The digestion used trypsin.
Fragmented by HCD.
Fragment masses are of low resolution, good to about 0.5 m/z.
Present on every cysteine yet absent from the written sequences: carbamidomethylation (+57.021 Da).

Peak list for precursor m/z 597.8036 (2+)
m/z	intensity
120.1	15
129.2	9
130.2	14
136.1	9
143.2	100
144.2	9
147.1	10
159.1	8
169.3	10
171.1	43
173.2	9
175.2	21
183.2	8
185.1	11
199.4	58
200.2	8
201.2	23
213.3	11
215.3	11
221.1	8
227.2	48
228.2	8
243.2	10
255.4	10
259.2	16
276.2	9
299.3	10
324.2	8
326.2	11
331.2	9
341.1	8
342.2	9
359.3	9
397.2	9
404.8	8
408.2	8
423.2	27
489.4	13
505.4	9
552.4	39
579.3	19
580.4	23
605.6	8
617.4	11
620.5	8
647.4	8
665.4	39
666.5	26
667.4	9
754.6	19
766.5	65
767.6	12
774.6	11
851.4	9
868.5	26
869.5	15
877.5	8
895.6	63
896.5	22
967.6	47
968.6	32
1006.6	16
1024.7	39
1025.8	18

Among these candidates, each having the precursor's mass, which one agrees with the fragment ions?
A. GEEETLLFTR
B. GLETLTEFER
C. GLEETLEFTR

Selected: C, GLEETLEFTR. b and y ions that find a matching peak: 3 for A, 6 for B and 9 for C.

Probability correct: 99%
Marked peaks: 120.1 = immonium F, 143.2 = a2, 171.1 = b2, 175.2 = y1, 259.2 = y2-NH3, 276.2 = y2, 423.2 = y3, 552.4 = y4, 665.4 = y5, 754.6 = b7-H2O, 766.5 = y6, 767.6 = y6 isotope, 877.5 = y7-H2O, 895.6 = y7, 896.5 = y7 isotope, 1006.6 = y8-H2O, 1024.7 = y8, 1025.8 = y8 isotope